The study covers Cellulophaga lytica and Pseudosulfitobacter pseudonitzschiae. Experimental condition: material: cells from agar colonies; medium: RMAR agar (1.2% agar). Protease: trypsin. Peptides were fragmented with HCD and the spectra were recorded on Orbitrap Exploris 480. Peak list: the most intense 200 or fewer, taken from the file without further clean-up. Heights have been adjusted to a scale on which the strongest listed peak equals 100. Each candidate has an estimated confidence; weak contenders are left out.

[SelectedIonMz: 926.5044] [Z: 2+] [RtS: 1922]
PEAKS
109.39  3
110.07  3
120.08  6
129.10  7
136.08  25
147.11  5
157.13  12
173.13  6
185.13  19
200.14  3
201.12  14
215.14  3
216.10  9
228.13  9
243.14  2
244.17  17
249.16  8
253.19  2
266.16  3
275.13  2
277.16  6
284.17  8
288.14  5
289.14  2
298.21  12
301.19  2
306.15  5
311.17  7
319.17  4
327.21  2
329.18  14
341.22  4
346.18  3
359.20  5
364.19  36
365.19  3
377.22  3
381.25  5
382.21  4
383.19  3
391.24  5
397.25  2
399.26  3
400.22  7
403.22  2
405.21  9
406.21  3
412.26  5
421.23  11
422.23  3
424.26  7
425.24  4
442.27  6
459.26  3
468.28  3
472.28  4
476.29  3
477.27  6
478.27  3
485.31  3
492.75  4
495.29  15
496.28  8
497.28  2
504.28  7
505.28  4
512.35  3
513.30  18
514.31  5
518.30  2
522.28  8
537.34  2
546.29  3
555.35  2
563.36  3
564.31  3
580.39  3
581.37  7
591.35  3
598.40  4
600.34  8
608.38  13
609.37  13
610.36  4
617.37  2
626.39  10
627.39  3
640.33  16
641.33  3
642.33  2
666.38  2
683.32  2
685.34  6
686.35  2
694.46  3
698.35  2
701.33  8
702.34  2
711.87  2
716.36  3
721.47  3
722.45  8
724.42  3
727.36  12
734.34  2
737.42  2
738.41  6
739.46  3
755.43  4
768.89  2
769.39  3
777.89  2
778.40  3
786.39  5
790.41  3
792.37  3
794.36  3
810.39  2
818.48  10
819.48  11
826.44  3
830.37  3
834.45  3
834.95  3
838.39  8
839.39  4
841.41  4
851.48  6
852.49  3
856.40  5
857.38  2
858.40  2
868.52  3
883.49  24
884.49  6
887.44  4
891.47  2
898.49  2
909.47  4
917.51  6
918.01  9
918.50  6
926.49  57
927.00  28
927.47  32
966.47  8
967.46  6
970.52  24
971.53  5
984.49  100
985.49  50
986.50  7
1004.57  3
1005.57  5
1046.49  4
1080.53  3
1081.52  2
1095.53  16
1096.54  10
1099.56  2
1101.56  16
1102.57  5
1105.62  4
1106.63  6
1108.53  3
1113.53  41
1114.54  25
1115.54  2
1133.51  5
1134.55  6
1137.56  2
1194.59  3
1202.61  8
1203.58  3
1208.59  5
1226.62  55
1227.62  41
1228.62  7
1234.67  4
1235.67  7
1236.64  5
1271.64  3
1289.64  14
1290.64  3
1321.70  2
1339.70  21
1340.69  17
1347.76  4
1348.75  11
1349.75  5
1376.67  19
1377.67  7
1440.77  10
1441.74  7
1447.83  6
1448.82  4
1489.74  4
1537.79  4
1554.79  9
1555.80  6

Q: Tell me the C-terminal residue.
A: The residue is lysine (K).

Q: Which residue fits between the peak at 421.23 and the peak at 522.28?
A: The match is threonine (T): gap 101.05, residue mass 101.05.

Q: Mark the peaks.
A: y1 (147.11), y2 (284.17), y3 (421.23), y4 (522.28), y5 (685.34), y6 (786.39), y7 (887.44), y8 (984.49), y8 2+ (492.75), y9 (1113.53), y10 (1226.62), y11 (1339.70), y12 (1440.77), y13 (1554.79), y13 2+ (777.89), y14 2+ (834.45), b2 (185.13), b3 (298.21), b4 (412.26), b5 (513.30), b6 (626.39), b7 (739.46), b8 (868.52), y1-H2O (129.10), y2-H2O (266.16), y8-H2O (966.47), y9-H2O (1095.53), y10-H2O (1208.59), y11-H2O (1321.70), y12-H2O 2+ (711.87), y13-H2O 2+ (768.89), y13-NH3 2+ (769.39), b5-H2O (495.29), b5-NH3 (496.28), b6-H2O (608.38), b6-NH3 (609.37), b7-H2O (721.47), b7-NH3 (722.45), b8-NH3 (851.48), a2 (157.13), a5 (485.31), precursor-H2O 2+ (917.51), int. LN-CO (200.14), int. TL (215.14), int. NT (216.10), int. LN (228.13), int. LE (243.14), int. HH (275.13), int. LNT-H2O (311.17), int. LNT (329.18), int. LLN (341.22), int. LLNT (442.27), int. PTTYTH (701.33), imm H (110.07), imm Y (136.08), y3 isotope (422.23), b5-NH3 isotope (497.28), b5 isotope (514.31), b6-NH3 isotope (610.36), b6 isotope (627.39), y5 isotope (686.35), y13 2+ isotope (778.40), y14 2+ isotope (834.95), b8-NH3 isotope (852.49), precursor-H2O 2+ isotope (918.01), precursor-H2O 2+ 2nd isotope (918.50), y8 isotope (985.49), y8 2nd isotope (986.50), y9 isotope (1114.54), y9 2nd isotope (1115.54), y10 isotope (1227.62), y10 2nd isotope (1228.62), y13 isotope (1555.80)

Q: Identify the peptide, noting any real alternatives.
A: ALLNTLLEPTTYTHHK
Chance of being right: 99%
Apparently also in the isolation window: SIYLSSTMSPSVQLDPK (2+), giving b2 (201.12), y2 (244.17), b3 (364.19), y4 (472.28), b4 (477.27), b5 (564.31), y5 (600.34), y8 (883.49), y9 (970.52), y10 (1101.56), y11 (1202.61), y12 (1289.64), y13 (1376.67)